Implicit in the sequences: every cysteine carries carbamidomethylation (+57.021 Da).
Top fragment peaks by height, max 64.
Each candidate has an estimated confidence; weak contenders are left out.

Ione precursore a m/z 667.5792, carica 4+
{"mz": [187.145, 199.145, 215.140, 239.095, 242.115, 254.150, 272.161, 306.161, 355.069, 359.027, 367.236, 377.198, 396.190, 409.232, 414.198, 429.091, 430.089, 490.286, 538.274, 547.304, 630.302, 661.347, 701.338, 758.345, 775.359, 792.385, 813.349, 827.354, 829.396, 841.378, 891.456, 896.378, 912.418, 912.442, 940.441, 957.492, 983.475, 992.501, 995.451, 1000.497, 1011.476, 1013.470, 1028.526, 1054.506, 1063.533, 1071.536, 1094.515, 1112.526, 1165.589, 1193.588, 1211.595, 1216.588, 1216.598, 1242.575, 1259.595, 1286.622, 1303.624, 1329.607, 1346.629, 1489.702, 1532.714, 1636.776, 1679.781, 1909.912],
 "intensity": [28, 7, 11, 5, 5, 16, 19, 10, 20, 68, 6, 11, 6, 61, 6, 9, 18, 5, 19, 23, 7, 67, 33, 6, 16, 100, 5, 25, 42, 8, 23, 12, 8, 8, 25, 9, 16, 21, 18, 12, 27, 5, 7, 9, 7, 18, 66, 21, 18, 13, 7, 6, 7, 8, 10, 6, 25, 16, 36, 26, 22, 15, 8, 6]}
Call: GITITSAATTAFWSGMAK(+43.01)QYEPHR
Probability correct: 0.40
Peak identities: 254.150: b3-H2O, 272.161: b3, 367.236: b4-H2O, 409.232: y3, 538.274: y4, 630.302: y10++, 701.338: y5, 758.345: y12-NH3++, 829.396: y6, 983.475: y7-NH3, 1000.497: y7, 1054.506: y8-NH3, 1071.536: y8, 1242.575: y10-NH3, 1259.595: y10, 1329.607: y11-NH3, 1346.629: y11, 1532.714: y12, 1679.781: y13

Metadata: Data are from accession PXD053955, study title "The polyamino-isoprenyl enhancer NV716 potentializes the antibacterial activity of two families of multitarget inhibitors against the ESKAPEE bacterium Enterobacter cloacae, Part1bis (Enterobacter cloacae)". Species sampled: Enterobacter cloacae. Experimental condition: strain: ATCC 23355; material: cell lysate; extract: streptavidin enrichment of click-labelled proteins. The protein sample was treated with trypsin for digestion. Instrument used: Q Exactive Plus. Fragment peaks have been charge-reduced to 1+ wherever their charge could be determined.